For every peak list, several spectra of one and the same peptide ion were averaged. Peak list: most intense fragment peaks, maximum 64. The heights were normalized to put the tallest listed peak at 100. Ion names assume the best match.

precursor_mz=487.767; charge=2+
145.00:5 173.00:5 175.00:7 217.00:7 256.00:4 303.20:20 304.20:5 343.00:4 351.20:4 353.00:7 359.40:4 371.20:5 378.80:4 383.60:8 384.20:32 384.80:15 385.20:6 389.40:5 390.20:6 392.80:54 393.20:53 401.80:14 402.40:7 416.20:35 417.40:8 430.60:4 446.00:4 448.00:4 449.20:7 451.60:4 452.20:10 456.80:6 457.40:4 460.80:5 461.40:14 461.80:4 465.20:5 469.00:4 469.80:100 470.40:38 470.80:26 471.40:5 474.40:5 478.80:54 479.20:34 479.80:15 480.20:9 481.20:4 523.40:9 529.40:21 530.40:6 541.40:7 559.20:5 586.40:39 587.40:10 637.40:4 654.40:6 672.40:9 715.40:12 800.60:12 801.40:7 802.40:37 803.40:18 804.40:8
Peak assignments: y2 at 303.20, b4-H2O at 371.20, y7++ at 401.80, y3 at 416.20, y3 iso1 at 417.40, y8++ at 452.20, p-H2O++ at 478.80, y4 at 529.40, y4 iso1 at 530.40, b6 at 559.20, y5 at 586.40, y5 iso1 at 587.40, b7-H2O at 654.40, b7 at 672.40, y6 at 715.40, y7 at 802.40, y7 iso1 at 803.40
Likeliest peptide: ATSEGLIQR
Probability correct: 99%
Formula: C40H71N13O15 | Share of listed intensity explained: 34% | Order not shown by the fragments: Q8-R9

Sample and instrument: The sample comes from Danio rerio. Fragmentation technique: CID. Low-resolution MS/MS; allow 0.5 m/z on fragment masses.